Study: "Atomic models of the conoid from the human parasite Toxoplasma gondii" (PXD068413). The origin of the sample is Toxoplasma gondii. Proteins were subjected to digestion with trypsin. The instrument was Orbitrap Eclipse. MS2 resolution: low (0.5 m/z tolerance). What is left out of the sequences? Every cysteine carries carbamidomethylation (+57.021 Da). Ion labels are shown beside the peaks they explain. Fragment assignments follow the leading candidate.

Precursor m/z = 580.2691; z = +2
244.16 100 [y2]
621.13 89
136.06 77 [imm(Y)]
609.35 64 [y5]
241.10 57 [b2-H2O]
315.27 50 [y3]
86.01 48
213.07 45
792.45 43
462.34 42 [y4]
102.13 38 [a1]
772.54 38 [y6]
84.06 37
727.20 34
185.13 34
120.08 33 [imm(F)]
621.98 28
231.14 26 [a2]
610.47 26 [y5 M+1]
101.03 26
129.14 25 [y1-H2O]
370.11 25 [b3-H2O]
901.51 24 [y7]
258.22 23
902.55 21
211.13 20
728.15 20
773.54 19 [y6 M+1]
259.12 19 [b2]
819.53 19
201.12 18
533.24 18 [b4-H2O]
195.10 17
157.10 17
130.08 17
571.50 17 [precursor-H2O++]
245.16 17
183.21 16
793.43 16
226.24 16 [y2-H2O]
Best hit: EEEYFFAPK
How sure: 0.99
Competing matches: n/a
Elemental formula: C56H74N10O17
Precursor mass error: +0.3 ppm
Matched intensity: 54%
Bonds covered: 6 of 8
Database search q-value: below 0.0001
Protein: Brf1p family coiled coil protein (TGME49_232440, A0A125YMJ4)
Residues: 357-365
Precursor neutral mass: 1158.524 Da